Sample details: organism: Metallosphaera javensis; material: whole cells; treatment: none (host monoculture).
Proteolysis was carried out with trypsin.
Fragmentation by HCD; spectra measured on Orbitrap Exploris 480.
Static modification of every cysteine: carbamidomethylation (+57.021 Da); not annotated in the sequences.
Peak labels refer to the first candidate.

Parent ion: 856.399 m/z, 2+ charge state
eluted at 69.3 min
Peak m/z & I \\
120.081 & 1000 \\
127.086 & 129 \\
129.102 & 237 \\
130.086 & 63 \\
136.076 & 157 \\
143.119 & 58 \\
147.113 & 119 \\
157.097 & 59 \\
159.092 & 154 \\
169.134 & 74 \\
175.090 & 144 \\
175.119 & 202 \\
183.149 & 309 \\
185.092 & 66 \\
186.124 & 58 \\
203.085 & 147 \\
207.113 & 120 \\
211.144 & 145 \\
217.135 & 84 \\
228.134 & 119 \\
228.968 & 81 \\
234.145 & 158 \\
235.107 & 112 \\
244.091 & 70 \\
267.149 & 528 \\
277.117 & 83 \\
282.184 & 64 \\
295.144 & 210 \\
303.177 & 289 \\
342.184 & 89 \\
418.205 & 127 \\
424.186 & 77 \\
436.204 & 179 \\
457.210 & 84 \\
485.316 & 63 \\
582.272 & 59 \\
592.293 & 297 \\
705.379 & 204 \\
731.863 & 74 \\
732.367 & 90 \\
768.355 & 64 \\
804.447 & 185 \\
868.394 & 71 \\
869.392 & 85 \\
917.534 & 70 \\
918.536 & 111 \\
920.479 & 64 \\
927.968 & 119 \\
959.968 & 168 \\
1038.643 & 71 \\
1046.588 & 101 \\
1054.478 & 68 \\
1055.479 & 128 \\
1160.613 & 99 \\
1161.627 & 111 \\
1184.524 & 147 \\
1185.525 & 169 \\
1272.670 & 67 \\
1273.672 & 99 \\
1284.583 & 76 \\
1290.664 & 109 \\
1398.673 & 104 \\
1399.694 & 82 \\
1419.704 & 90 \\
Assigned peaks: 175.119 is y_1, 303.177 is y_3, 418.205 is y_4, 868.394 is y_7, 1054.478 is y_8, 203.085 is b_2, 175.090 is a_2, 136.076 is Imm-Y, 159.092 is Imm-W
ID: AMLNVEWTWYN(deam)GAR (moderate, 80%)